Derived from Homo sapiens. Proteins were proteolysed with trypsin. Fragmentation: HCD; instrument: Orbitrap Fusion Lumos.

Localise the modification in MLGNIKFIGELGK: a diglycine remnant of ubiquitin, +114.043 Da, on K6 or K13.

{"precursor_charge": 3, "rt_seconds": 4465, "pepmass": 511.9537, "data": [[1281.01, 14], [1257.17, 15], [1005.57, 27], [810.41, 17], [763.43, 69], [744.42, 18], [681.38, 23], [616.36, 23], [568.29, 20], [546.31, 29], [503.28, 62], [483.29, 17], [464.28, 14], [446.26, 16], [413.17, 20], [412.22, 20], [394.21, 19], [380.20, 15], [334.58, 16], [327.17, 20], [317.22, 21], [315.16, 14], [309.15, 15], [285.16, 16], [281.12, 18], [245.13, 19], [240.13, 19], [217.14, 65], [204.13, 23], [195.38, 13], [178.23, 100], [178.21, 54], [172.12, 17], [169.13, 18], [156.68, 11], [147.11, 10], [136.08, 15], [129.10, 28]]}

K6 is the site: MLGNIK(+114.04)FIGELGK. Checked against y2 at 204.13, y6 at 616.36 and y7 at 763.43: K6 fits, no fit for K13.

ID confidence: 99%
Matched peaks: {"y1": 147.11, "y2": 204.13, "y3": 317.22, "y4": 446.26, "y5": 503.28, "y6": 616.36, "y7": 763.43, "y8": 1005.57, "b2": 245.13, "y1-H2O": 129.10, "a2": 217.14, "internal LGN": 285.16}